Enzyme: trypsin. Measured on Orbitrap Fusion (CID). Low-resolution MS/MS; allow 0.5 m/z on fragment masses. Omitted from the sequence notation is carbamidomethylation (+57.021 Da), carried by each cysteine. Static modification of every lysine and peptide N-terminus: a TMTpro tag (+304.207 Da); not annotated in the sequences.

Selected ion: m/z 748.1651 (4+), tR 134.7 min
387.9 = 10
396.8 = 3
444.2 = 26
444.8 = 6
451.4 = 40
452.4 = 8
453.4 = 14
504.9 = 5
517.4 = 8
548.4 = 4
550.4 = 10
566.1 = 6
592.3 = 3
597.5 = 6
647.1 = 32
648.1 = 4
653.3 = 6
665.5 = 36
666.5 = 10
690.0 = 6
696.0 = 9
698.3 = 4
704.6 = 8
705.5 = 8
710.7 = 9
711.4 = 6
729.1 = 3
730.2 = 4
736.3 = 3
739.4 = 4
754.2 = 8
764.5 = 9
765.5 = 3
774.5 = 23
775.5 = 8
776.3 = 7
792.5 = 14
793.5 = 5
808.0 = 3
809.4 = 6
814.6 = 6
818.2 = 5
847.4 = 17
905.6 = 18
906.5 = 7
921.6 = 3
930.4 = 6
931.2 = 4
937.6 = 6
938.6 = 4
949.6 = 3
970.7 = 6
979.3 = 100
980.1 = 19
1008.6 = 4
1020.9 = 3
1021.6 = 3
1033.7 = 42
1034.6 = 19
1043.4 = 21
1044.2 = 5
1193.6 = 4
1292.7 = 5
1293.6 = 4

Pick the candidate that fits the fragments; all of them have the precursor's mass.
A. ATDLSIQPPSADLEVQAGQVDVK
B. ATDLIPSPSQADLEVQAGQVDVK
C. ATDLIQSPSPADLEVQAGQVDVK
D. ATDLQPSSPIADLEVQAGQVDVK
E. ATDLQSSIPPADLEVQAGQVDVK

A, sequence ATDLSIQPPSADLEVQAGQVDVK.

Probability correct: 0.99
Fragment matches: 451.4 [y1]; 452.4 [y1 isotope]; 453.4 [b6++]; 517.4 [b7++]; 550.4 [y2]; 592.3 [b3]; 665.5 [y3]; 666.5 [y3 isotope]; 705.5 [b4]; 764.5 [y4]; 765.5 [y4 isotope]; 774.5 [b5-H2O]; 775.5 [b5-H2O isotope]; 792.5 [b5]; 793.5 [b5 isotope]; 905.6 [b6]; 906.5 [b6 isotope]; 949.6 [y6]; 979.3 [y16++]; 1033.7 [b7]; 1034.6 [b7 isotope]; 1043.4 [y17++]